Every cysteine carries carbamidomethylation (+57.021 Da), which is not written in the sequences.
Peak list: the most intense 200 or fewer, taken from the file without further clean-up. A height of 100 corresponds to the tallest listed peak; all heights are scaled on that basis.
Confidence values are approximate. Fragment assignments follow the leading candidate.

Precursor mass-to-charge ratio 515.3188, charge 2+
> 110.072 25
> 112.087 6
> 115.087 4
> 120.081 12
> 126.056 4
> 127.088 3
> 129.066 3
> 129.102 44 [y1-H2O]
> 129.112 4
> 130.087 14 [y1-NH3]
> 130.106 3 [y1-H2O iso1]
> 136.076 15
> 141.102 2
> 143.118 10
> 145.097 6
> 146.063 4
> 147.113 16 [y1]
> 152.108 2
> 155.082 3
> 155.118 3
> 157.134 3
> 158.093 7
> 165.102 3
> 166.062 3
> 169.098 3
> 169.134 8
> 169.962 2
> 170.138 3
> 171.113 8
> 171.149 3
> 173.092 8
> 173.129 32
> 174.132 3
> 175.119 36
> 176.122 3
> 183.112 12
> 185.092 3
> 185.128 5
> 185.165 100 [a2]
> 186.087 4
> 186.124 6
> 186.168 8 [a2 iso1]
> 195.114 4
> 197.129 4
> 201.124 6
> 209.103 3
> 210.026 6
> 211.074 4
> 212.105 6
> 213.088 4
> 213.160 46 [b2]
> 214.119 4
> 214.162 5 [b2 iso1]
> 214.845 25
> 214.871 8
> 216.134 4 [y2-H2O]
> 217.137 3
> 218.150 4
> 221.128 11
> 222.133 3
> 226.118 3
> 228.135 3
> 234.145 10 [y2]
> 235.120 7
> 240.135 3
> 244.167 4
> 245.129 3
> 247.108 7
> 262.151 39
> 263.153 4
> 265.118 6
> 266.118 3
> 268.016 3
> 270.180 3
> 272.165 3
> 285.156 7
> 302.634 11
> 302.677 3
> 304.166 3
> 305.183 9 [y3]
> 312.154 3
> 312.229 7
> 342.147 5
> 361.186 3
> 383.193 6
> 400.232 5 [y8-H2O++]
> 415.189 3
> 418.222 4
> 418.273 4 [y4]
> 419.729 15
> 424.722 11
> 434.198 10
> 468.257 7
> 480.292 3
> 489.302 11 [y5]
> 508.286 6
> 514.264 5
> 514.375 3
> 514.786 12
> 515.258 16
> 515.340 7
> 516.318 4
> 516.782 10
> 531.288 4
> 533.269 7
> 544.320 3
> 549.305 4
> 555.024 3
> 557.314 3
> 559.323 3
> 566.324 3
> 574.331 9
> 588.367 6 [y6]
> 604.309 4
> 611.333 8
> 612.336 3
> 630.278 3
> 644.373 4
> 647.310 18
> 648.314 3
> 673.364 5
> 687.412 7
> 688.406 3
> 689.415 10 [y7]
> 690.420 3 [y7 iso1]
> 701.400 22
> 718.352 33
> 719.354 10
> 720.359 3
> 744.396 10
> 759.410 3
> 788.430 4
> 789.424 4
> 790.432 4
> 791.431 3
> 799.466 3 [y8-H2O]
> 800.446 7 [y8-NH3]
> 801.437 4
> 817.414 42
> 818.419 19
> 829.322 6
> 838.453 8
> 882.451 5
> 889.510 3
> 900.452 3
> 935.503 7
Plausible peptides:
  IVQTVALASK (confidence 99%)
Error: +0.1 ppm
Bond coverage: 8 of 9
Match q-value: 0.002
Source protein: DUF3598 domain-containing protein (LOC100833038, I1HA69)
Residues whose order the peaks leave open: I1-V2

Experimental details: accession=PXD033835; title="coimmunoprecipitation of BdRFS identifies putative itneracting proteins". Organism: Brachypodium distachyon. Sample conditions: material: leaf; health: healthy; extract: co-immunoprecipitation eluate, in-gel trypsin digest. Digestion enzyme: trypsin. Spectra from Q Exactive HF, fragmentation method HCD.